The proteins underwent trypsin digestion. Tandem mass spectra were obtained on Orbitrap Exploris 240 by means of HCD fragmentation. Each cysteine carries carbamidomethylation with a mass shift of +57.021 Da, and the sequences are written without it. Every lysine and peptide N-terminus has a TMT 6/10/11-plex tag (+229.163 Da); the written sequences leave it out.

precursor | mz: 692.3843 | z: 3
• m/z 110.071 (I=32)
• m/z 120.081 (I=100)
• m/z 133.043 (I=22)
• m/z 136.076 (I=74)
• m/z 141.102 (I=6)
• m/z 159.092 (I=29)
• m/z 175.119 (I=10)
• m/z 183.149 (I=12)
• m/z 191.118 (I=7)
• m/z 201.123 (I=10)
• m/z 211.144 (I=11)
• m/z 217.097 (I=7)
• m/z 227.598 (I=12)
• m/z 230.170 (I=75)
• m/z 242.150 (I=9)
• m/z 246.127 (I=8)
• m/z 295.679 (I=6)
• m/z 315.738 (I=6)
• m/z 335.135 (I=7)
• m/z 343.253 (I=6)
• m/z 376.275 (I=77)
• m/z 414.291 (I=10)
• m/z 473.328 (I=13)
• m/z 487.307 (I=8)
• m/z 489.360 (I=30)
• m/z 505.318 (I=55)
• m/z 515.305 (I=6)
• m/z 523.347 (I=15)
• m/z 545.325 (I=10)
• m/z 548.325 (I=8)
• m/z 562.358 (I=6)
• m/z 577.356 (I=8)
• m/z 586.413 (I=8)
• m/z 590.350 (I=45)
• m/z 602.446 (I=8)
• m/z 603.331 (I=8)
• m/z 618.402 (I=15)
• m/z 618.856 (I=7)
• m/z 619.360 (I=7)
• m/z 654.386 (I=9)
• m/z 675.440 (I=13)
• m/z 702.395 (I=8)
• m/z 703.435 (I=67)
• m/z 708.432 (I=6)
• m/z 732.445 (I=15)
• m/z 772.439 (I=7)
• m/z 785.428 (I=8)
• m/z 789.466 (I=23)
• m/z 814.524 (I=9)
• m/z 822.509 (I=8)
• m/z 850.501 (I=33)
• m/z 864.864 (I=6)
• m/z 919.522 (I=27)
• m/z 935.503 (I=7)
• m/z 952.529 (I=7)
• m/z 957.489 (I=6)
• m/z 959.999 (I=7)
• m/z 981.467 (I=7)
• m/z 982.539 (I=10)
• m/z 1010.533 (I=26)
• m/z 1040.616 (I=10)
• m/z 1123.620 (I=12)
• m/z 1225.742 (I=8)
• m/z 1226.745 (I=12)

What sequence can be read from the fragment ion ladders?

The precursor appears at m/z 692.3843 with charge 3+; its neutral mass is 2074.131 Da.

Series: y; read from: C-terminus; start: water plus a proton (19.018):
y1 376.275: +357.257 = K(+229.16)
y2 505.318: +129.043 = E
y3 618.402: +113.084 = L/I
y4 732.445: +114.043 = N
y5 789.466: +57.021 = G
y6 952.529: +163.063 = Y
The whole peptide (MH+) lies 1122.61 above the last y ion, matching residues not identified by this step

With a proton (1.007) as the starting point, the b ladder from the N-terminus reads:
b(n) 590.350: +589.343 = residues not identified by this step
b(n) 703.435: +113.085 = L/I
b(n) 850.501: +147.066 = F
b(n) 1010.533: +160.032 = C(+57.02)
b(n) 1123.620: +113.087 = L/I

Putting the steps together: [589.343]LFCLYGNLEK. This is not a full sequence. L is written for L/I.

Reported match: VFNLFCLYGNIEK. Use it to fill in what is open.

(tmt)-VFN accounts for the 589.343 gap (calc. 589.343).
The whole peptide comes to 2074.133 Da, against 2074.131 measured.

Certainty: 0.99
Interpreted peaks:
y(1) 376.275
y(2) 505.318
y(3) 618.402
y(4) 732.445
y(5) 789.466
y(6) 952.529
b(3) 590.350
b(4) 703.435
b(5) 850.501
b(6) 1010.533
b(7) 1123.620
y(2)-H2O 487.307
y(5)-NH3 772.439
y(6)-NH3 935.503
a(3) 562.358
a(4) 675.440
a(5) 822.509
a(6) 982.539
int. YGN 335.135
imm(F) 120.081
imm(C(cam)) 133.043
imm(Y) 136.076
intact tag 230.170